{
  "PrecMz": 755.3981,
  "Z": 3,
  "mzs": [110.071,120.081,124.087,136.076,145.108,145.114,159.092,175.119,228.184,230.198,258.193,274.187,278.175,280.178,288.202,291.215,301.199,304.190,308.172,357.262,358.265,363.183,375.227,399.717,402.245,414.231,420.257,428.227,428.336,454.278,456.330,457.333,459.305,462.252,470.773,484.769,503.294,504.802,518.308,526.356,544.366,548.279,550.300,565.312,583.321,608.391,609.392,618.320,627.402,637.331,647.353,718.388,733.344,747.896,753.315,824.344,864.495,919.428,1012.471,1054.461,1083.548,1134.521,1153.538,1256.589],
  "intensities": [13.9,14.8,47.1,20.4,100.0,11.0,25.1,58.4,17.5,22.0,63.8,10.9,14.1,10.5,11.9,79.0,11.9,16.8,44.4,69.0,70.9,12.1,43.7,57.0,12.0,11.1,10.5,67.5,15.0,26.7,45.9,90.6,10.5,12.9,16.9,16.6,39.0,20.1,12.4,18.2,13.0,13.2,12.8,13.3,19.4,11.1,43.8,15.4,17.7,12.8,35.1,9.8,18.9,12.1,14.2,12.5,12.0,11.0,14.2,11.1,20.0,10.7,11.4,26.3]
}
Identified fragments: 120.08 imm F, 136.08 imm Y, 145.11 tag ion, 274.19 y(1)-NH3, 280.18 a(1), 291.22 y(1), 308.17 b(1), 454.28 y(2), 459.31 internal SVK[iTRAQ4plex], 504.80 b(6)^2, 550.30 b(3), 565.31 y(3)-H2O, 583.32 y(3), 637.33 b(4), 718.39 b(5)-H2O, 1012.47 y(7), 1256.59 y(9)
Peptide: [iTRAQ4plex]-YLESVK[iTRAQ4plex]PFANEDEYK[iTRAQ4plex]
Match confidence: confident
Elemental formula: C96[13C]9H158N21[15N]3O31
Share of listed intensity explained: 27%
Backbone bonds with an ion: 8 of 14
Source protein: Peroxisomal carnitine O-octanoyltransferase (Crot, Q9DC50)
Organism: Mus musculus
Measured neutral mass: 2263.172 Da
Residues the ladder does not order: L2-E3, V5-K6, P7-F8, A9-D12

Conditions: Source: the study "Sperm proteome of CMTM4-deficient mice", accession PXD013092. Sample from Mus musculus. Conditions of this sample: material: sperm; itraq mix: Cmtm4 knockout and wild type. The enzyme used for digestion was trypsin. Tandem mass spectra were obtained on Q Exactive.